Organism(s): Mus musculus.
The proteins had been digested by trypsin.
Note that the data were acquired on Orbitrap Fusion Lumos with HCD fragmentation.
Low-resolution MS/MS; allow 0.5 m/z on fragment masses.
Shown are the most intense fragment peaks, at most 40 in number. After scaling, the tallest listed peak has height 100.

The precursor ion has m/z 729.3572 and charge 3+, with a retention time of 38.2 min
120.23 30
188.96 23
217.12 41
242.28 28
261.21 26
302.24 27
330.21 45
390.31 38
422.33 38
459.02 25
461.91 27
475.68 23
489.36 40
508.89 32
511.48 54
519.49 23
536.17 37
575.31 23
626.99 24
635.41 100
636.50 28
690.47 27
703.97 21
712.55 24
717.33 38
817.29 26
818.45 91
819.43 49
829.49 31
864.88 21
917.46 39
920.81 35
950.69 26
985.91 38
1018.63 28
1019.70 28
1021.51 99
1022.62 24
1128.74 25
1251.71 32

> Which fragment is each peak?
261.21	y3
390.31	y4
489.36	y5
717.33	y7
818.45	y8
917.46	y9
1018.63	y10
422.33	b4
475.68	b9++
1021.51	b10
511.48	b10++
829.49	b8-H2O
635.41	b6 or b12++
120.23	immonium F
819.43	y8 isotope
1022.62	b10 isotope

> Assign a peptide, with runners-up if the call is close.
ANHVNVPDCAFTVTDLVEGGK
P(correct): 0.99

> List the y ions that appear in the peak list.
y3, y4, y5, y7, y8, y9 and y10.

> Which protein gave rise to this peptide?
Titin (Ttn, A2ASS6), residues 22112 to 22132.

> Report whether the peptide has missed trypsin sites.
It has none.

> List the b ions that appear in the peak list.
b4, b9 and b10.